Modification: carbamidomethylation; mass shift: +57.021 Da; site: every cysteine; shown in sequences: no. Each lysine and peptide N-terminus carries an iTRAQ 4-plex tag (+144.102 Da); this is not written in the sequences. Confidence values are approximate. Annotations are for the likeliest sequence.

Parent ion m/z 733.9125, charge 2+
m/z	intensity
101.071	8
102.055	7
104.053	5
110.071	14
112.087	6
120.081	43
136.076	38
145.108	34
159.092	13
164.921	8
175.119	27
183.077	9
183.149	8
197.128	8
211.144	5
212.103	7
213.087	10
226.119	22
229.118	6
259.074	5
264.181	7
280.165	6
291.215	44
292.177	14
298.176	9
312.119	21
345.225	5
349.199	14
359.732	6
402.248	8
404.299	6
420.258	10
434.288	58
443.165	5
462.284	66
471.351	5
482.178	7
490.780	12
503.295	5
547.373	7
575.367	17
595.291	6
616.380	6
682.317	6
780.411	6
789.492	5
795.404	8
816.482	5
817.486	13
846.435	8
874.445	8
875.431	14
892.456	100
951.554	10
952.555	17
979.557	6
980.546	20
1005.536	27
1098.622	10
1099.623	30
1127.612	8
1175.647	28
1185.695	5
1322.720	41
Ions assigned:
y1 +R	175.119
y5	595.291
y6 +S	682.317
y7 +L	795.404
y8 +P	892.456
y9 +L	1005.536
y11 +GL	1175.647
b1 +F	292.177
b2 +G	349.199
b3 +L	462.284
b4 +L	575.367
y8-H2O	874.445
y8-NH3	875.431
a1	264.181
a3	434.288
a4	547.373
internal LP-CO	183.149
internal LP	211.144
internal PLS-H2O	280.165
internal PLS	298.176
imm(M)	104.053
imm(R-NH3)	112.087
imm(F)	120.081
whole tag	145.108
Likeliest peptide: FGLLPLSMTSTR (prob. 99%)
Theoretical neutral mass: 1465.8085 Da
Mass error: +1.3 ppm
Intensity explained: 52%
Bond coverage: 8 of 11
Neutral mass: 1465.810 Da
Residues whose order the peaks leave open: M8-T11

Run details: Taxon: Mus musculus. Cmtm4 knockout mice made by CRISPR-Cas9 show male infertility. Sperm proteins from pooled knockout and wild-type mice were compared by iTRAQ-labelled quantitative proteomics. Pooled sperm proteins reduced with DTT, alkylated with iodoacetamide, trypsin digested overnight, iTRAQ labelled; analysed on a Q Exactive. Sample conditions: material: sperm; itraq mix: Cmtm4 knockout and wild type. Enzymatic digestion was performed using trypsin. The mass spectrometer used for acquisition was Q Exactive.